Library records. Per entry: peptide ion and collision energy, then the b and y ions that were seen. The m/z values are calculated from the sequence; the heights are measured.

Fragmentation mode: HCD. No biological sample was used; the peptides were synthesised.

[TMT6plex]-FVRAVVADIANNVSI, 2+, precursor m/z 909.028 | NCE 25
219.134 2 y2
318.202 1 y3
377.239 1 b1
476.307 1 b2
544.327 19 b8^2
546.288 1 y5
600.869 4 b9^2
617.325 1 y6
636.387 5 b10^2
693.409 14 b11^2
730.409 5 y7
750.430 69 b12^2
799.964 100 b13^2
802.514 2 b5
843.480 39 b14^2
916.473 1 y9
972.619 1 b7
1087.646 10 b8
1200.730 4 b9
1271.767 4 b10
1385.810 1 b11

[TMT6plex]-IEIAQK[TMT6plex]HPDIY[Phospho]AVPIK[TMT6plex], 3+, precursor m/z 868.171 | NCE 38
343.254 12 b1
376.276 36 y1
472.297 18 b2
489.360 4 y2
571.371 20 b6^2
585.381 10 b3
586.413 100 y3
639.900 50 b7^2
656.418 7 b4
662.859 2 y9^2
685.481 9 y4
688.427 2 b8^2
731.389 1 y10^2
745.940 45 b9^2
756.518 7 y5
784.477 7 b5
802.482 9 b10^2
910.018 2 y11^2
923.997 6 b11^2
959.516 8 b12^2
999.548 4 y6
1009.050 7 b13^2
1009.566 6 y13^2
1066.108 1 y14^2
1112.632 6 y7
1141.734 5 b6
1227.659 2 y8
1278.793 6 b7
1324.712 9 y9

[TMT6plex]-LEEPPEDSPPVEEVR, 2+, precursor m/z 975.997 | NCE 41
175.119 53 y1
274.187 58 y2
343.254 68 b1
403.230 20 y3
413.227 2 y7^2
472.297 100 b2
514.256 1 y9^2
532.273 6 y4
601.339 60 b3
631.341 2 y5
675.830 1 y12^2
698.392 13 b4
728.394 12 y6
825.446 28 y7
912.479 59 y8
924.488 3 b6
1027.505 6 y9
1039.515 9 b7
1126.547 5 b8
1156.548 2 y10
1253.601 5 y11
1350.654 12 y12

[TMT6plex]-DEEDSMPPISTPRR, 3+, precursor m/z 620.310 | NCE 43
175.119 47 y1
214.640 2 y3^2
308.680 1 y5^2
331.220 1 y2
345.197 22 b1
365.222 2 y6^2
413.748 25 y7^2
428.273 7 y3
462.275 14 y8^2
474.240 22 b2
529.320 3 y4
571.311 1 y10^2
603.282 23 b3
616.353 10 y5
718.309 100 b4
729.437 4 y6
805.341 53 b5
826.489 11 y7
923.542 4 y8
936.382 9 b6

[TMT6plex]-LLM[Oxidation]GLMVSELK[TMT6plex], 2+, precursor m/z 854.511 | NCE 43
343.254 100 b1
376.276 51 y1
456.338 48 b2
489.360 34 y2
603.374 3 b3
618.402 13 y3
660.395 4 b4
705.434 30 y4
773.479 5 b5
804.503 13 y5
904.520 3 b6
935.543 10 y6
1003.588 1 b7
1048.627 2 y7
1105.649 7 y8